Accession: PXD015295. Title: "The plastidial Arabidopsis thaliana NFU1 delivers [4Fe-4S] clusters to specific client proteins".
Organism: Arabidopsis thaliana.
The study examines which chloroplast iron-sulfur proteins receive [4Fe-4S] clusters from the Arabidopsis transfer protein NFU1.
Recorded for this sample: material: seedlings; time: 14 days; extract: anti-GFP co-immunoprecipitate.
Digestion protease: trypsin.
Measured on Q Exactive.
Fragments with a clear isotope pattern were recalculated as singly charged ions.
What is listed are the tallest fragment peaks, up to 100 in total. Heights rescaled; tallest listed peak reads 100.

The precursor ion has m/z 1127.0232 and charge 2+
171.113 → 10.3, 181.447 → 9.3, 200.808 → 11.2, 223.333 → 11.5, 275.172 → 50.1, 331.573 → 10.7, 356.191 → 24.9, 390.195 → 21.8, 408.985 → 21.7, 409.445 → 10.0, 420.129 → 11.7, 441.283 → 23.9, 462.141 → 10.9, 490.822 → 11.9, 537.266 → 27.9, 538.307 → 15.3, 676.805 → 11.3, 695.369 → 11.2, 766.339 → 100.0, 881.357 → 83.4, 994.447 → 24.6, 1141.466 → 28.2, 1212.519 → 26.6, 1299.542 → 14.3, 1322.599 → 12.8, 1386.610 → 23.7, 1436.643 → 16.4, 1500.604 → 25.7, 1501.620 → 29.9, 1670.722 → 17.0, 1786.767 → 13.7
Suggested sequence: GLAGGLNGLNSSAM(+15.99)IDGGDFDGAK (99%)
Theoretical neutral mass: 2252.0379 Da; Mass error: -2.7 ppm
Interpreted peaks: b2+ (171.113), y3+ (275.172), b5+ (356.191), y4+ (390.195), y5+ (537.266), y8+ (766.339), y9+ (881.357), y10+ (994.447), y11+ (1141.466), y12+ (1212.519), y13+ (1299.542), y15+ (1500.604), y17+ (1670.722)